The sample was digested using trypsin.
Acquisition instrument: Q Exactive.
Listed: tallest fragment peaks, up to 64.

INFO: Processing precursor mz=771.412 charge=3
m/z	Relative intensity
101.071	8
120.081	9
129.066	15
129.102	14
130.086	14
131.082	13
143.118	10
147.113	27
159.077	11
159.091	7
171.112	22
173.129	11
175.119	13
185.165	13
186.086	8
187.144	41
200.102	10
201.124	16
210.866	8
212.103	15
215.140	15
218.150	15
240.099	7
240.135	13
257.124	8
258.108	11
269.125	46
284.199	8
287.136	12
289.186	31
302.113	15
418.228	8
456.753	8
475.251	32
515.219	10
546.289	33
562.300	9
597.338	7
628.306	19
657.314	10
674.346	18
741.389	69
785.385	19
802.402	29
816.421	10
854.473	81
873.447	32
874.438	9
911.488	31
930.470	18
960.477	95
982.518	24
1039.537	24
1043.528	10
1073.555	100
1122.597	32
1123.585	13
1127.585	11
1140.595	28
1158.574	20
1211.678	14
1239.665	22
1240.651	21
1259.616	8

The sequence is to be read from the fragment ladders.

Charge 3+ and m/z 771.412 put the neutral mass of the precursor at 2311.214 Da.

y ladder, read from the C-terminal end, beginning with water plus a proton (19.018):
y1 147.113: +128.095 = K
y2 218.150: +71.037 = A
y3 289.186: +71.036 = A
y4 418.228: +129.042 = E
y5 475.251: +57.023 = G
y6 546.289: +71.038 = A
y7 674.346: +128.057 = Q
y8 802.402: +128.056 = Q
y9 873.447: +71.045 = A
y10 960.477: +87.030 = S
y11 1073.555: +113.078 = L/I
From the last y ion to the intact peptide (MH+): 1238.67 = a gap of unknown composition

b ions in order from the N-terminus, measured from a proton (1.007):
b? 515.219: +514.212 = a gap of unknown composition
b? 628.306: +113.087 = L/I
b? 741.389: +113.083 = L/I
b? 854.473: +113.084 = L/I
b? 911.488: +57.015 = G
b? 982.518: +71.030 = A
b? 1039.537: +57.019 = G
b? 1140.595: +101.058 = T
b? 1239.665: +99.070 = V

These steps get as far as [514.212 Da]LLLGAGTVLSAQQAGEAAK, leaving the gaps open. Leu and Ile weigh the same, so both are written L.

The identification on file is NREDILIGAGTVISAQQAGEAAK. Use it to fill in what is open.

514.212: NRED, 514.214 by calculation
Its calculated mass is 2311.213 Da, and the precursor gives 2311.214.

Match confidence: 99%
Assignments:
* 147.113 = y1 +K
* 218.150 = y2 +A
* 289.186 = y3 +A
* 418.228 = y4 +E
* 475.251 = y5 +G
* 546.289 = y6 +A
* 674.346 = y7 +Q
* 802.402 = y8 +Q
* 873.447 = y9 +A
* 960.477 = y10 +S
* 1073.555 = y11 +I
* 515.219 = b4
* 628.306 = b5 +I
* 741.389 = b6 +L
* 854.473 = b7 +I
* 911.488 = b8 +G
* 982.518 = b9 +A
* 1039.537 = b10 +G
* 1140.595 = b11 +T
* 1239.665 = b12 +V
* 129.102 = y1-H2O
* 130.086 = y1-NH3
* 201.124 = y2-NH3
* 657.314 = y7-NH3
* 785.385 = y8-NH3
* 1122.597 = b11-H2O
* 1123.585 = b11-NH3
* 1211.678 = a12
* 129.066 = GA internal
* 131.082 = GT-CO internal
* 143.118 = IG-CO internal
* 159.077 = GT internal
* 171.112 = IG internal
* 186.086 = GAG internal
* 200.102 = AQ internal
* 240.099 = AGE-H2O internal
* 257.124 = QQ internal
* 258.108 = AGE internal
* 269.125 = SAQ-H2O internal
* 287.136 = SAQ internal
* 101.071 = imm(Q)